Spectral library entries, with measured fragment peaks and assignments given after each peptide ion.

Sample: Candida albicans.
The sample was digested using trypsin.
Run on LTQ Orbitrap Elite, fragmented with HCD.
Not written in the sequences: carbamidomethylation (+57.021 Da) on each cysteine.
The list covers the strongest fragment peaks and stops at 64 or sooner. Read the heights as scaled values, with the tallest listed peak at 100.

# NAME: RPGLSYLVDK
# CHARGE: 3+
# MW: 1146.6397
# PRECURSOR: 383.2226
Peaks
101.072 / 8
110.072 / 11
112.088 / 4 (Imm-R-NH3)
119.050 / 7
120.082 / 12
129.103 / 30 (y1-H2O)
130.087 / 22 (y1-NH3)
136.076 / 100 (Imm-Y)
143.119 / 6
147.114 / 40 (y1)
156.077 / 7
157.109 / 4
157.134 / 13
158.093 / 5
175.120 / 41
184.146 / 9
185.166 / 10
207.114 / 6
209.127 / 4
212.140 / 9
219.114 / 7
223.109 / 17 (int SY-CO)
226.120 / 5
227.104 / 6
240.136 / 6
244.130 / 6 (y2-H2O)
248.162 / 6
249.161 / 11 (int YL-CO)
251.104 / 6 (int SY)
254.163 / 8 (b2)
257.163 / 5
262.141 / 49 (y2)
267.117 / 5
271.177 / 6
277.120 / 6
277.156 / 5 (int YL)
288.204 / 64
293.186 / 4
295.105 / 6
311.184 / 33 (b3)
326.173 / 6
361.210 / 29 (y3)
363.169 / 15
368.193 / 5
385.258 / 15
396.274 / 25 (a4)
401.289 / 25
419.231 / 11
424.269 / 18 (b4)
442.279 / 5
474.291 / 20 (y4)
483.307 / 11 (a5)
493.291 / 15 (b5-H2O)
511.299 / 22 (b5)
512.317 / 16
529.349 / 26
585.365 / 8
609.340 / 4
621.338 / 8
637.347 / 7
638.365 / 11
646.371 / 17 (a6)
655.393 / 25
674.366 / 10 (b6)
Certainty: confident

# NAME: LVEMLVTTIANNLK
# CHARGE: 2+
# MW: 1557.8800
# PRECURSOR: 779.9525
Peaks
101.072 / 20
102.056 / 17 (Imm-E)
104.054 / 10 (Imm-M)
110.072 / 33
120.082 / 100
129.067 / 10
129.103 / 43 (y1-H2O)
130.087 / 28 (y1-NH3)
136.077 / 99
147.114 / 46 (y1)
157.135 / 49
159.092 / 10
171.114 / 10
173.129 / 12
175.120 / 22
183.151 / 27
185.093 / 11
185.130 / 32
185.166 / 42 (a2)
197.130 / 14
199.182 / 11
200.104 / 21
201.124 / 19
203.119 / 10
211.145 / 22
213.161 / 40 (b2)
215.141 / 17
217.137 / 9
221.129 / 15
227.177 / 9
228.136 / 25
229.118 / 18
231.115 / 40
239.116 / 28
242.151 / 12
244.167 / 11
249.162 / 20
260.198 / 13 (y2)
261.091 / 11
271.141 / 17
277.155 / 13
310.178 / 10
313.189 / 19
330.185 / 23
342.206 / 25 (b3)
347.232 / 14
356.231 / 10 (y3-H2O)
357.252 / 15
384.227 / 17
559.323 / 11 (y5)
737.358 / 15
773.451 / 22 (y7)
774.443 / 10
781.870 / 15
850.440 / 11
856.467 / 14
874.509 / 21 (y8)
875.499 / 11
947.502 / 21
961.523 / 16
973.574 / 17 (y9)
1060.596 / 16
1173.667 / 10
1191.552 / 10
Certainty: confident

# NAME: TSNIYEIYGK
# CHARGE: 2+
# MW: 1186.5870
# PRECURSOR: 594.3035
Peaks
101.072 / 3
102.056 / 2 (Imm-E)
103.055 / 5
110.072 / 14
116.072 / 2
120.082 / 100
127.051 / 2
129.103 / 11 (y1-H2O)
130.087 / 8 (y1-NH3)
132.082 / 2
136.076 / 17 (Imm-Y)
141.103 / 2
143.082 / 2
143.119 / 2
147.114 / 15 (y1)
161.093 / 5 (a2)
169.098 / 2
171.114 / 4
172.073 / 2
173.057 / 3
173.129 / 2
175.120 / 4
177.103 / 8
183.114 / 2
186.125 / 8 (y2-H2O)
189.088 / 2 (b2)
200.141 / 3
201.125 / 3
202.084 / 2
204.135 / 3 (y2)
205.099 / 10
214.120 / 2
217.084 / 3
230.079 / 3
235.145 / 2
245.078 / 4
246.182 / 4
248.162 / 3
293.115 / 3
302.100 / 4
303.134 / 2 (b3)
320.126 / 7
329.148 / 3
367.200 / 4 (y3)
393.143 / 5
406.200 / 2
409.248 / 5
440.181 / 2
480.284 / 2 (y4)
492.204 / 2
492.763 / 2
524.275 / 3
638.319 / 7
732.434 / 2
734.389 / 3
737.388 / 5
772.393 / 3 (y6)
847.460 / 3
848.443 / 3
866.432 / 3
976.475 / 3
981.459 / 5
991.519 / 2
1038.480 / 10
Certainty: confident